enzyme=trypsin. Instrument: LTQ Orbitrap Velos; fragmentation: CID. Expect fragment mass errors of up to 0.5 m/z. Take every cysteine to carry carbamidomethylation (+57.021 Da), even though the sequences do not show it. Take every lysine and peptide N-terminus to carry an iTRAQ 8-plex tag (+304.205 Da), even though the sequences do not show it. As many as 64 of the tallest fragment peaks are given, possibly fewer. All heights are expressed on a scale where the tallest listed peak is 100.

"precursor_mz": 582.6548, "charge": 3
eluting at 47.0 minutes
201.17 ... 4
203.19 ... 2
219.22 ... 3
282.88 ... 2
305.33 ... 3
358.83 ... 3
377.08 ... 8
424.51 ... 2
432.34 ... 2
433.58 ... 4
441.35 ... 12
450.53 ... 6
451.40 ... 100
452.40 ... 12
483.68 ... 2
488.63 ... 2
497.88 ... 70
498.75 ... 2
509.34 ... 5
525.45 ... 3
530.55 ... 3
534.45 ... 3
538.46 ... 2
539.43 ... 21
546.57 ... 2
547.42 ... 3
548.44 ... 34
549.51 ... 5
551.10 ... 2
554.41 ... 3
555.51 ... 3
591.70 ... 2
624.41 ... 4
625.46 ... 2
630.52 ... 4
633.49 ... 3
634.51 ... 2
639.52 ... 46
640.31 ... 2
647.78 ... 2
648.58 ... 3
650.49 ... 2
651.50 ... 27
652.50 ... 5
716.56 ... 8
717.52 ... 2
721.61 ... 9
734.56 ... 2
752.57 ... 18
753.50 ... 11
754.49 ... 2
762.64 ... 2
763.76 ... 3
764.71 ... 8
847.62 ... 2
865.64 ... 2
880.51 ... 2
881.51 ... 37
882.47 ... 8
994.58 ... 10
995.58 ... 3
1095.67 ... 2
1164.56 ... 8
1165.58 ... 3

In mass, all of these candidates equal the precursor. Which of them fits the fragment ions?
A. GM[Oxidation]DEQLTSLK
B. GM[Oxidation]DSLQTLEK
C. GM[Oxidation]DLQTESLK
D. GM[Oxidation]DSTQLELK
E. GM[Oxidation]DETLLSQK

Best fit: A
Ion types: b and y; matched: 13 for A, 3 for B, 9 for C, 4 for D and 4 for E.

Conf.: high, 99%
Labelled peaks: 451.40: y1 +K, 651.50: y3 +SL, 752.57: y4 +T, 377.08: y4(2+), 865.64: y5 +L, 509.34: b2 +GM[Oxidation], 624.41: b3 +D, 881.51: b5 +EQ, 441.35: b5(2+), 994.58: b6 +L, 1095.67: b7 +T, 548.44: b7(2+), 648.58: b9(2+) +SL, 547.42: y2-17, 633.49: y3-18, 847.62: y5-18, 432.34: b5-18(2+), 539.43: b7-18(2+), 639.52: b9-18(2+), 452.40: y1 iso1, 625.46: b3 iso1, 652.50: y3 iso1, 882.47: b5 iso1, 995.58: b6 iso1